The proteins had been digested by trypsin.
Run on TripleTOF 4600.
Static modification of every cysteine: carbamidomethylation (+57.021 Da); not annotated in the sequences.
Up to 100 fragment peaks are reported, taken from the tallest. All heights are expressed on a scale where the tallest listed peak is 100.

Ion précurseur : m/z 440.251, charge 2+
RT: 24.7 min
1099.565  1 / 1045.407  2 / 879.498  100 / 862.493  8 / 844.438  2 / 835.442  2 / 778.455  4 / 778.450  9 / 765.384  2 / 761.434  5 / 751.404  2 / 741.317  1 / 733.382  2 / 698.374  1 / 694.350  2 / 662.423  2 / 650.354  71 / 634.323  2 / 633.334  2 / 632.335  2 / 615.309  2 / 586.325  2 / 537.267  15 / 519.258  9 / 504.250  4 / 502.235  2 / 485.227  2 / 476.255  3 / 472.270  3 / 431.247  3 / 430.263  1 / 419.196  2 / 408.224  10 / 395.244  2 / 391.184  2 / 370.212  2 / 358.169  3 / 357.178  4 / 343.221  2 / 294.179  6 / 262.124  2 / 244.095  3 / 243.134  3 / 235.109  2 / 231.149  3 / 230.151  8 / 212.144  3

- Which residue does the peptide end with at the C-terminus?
  K (lysine).

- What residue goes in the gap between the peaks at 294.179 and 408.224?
  The observed gap, 114.045, agrees with the residue mass of asparagine (N), 114.043.

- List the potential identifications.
  TKIENFK, probability 0.99

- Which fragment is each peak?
  230.151 is b2, 243.134 is int(IE), 244.095 is int(EN), 294.179 is y2, 357.178 is int(IEN), 408.224 is y3, 431.247 is parent-H2O++, 472.270 is b4, 519.258 is y4-H2O, 537.267 is y4, 586.325 is b5, 632.335 is y5-H2O, 633.334 is y5-NH3, 650.354 is y5, 733.382 is b6, 761.434 is y6-NH3, 778.450 is y6, 879.498 is parent